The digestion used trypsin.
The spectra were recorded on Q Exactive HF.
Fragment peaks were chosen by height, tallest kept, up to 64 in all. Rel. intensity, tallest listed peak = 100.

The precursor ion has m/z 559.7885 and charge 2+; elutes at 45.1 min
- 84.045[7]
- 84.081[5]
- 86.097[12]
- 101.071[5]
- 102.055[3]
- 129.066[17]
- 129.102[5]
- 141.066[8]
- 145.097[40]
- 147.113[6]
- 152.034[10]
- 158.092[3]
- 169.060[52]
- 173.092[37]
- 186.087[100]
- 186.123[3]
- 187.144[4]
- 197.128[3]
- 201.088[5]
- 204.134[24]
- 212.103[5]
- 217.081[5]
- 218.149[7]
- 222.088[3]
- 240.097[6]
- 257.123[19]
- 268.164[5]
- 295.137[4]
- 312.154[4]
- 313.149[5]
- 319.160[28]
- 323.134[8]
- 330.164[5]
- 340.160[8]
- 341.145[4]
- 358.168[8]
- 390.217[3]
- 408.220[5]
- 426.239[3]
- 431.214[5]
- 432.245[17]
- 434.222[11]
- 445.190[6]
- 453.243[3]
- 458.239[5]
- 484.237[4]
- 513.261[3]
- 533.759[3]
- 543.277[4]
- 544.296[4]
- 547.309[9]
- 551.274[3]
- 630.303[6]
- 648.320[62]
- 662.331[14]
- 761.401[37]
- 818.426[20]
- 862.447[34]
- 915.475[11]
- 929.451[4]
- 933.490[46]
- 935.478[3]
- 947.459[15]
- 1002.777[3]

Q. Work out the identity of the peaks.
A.
147.11: y1
204.13: y2
319.16: y3
432.25: y4
648.32: y6
761.40: y7
862.45: y8
933.49: y9
186.09: b2
257.12: b3
358.17: b4
129.10: y1-H2O
186.12: y2-H2O
543.28: y5-H2O
630.30: y6-H2O
915.48: y9-H2O
458.24: y9-H2O 2+
169.06: b2-NH3
240.10: b3-NH3
340.16: b4-H2O
341.15: b4-NH3
453.24: b5-H2O
158.09: a2
551.27: p-NH3 2+
217.08: int. SE
312.15: int. ISE-H2O
330.16: int. ISE
431.21: int. TISE
445.19: int. SEID
84.05: imm. E-H2O
84.08: imm. K-NH3
86.10: imm. L/I
101.07: imm. Q
102.06: imm. E

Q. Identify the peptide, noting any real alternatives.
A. GQATISEIDGK (99%)
Likely co-fragmented peptide: TAEGVDLSEAK [z=2] - b2 173.09, y2 218.15, y4 434.22, y5 547.31, y6 662.33, y8 818.43